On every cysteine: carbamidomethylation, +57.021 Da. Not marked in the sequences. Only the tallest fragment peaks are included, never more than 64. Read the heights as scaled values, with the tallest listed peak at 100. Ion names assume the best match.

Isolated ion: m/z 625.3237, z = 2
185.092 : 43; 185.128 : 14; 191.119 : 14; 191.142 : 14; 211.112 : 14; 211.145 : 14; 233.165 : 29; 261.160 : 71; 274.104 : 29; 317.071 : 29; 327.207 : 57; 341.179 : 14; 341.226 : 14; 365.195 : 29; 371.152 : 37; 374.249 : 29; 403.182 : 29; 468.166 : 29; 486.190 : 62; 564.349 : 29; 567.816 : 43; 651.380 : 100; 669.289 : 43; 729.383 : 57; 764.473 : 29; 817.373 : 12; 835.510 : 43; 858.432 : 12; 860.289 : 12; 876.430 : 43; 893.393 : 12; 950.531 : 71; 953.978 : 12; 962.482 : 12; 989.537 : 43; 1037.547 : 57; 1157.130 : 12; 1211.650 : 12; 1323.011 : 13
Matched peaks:
185.092: a2
185.128: int(AI)
274.104: int(SDA)
468.166: b5-18
486.190: b5
564.349: y4
567.816: y10(2+)
651.380: y5
764.473: y6
835.510: y7
950.531: y8
1037.547: y9
ID: DPSDAISILYR - very strong
Calculated mass: 1248.6350 Da
Mass error: -1.7 ppm
Cleavages seen: 7 of 10
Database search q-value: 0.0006

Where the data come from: The sample material stems from Cicer arietinum. Cleaved with trypsin. Spectrometer: TripleTOF 6600.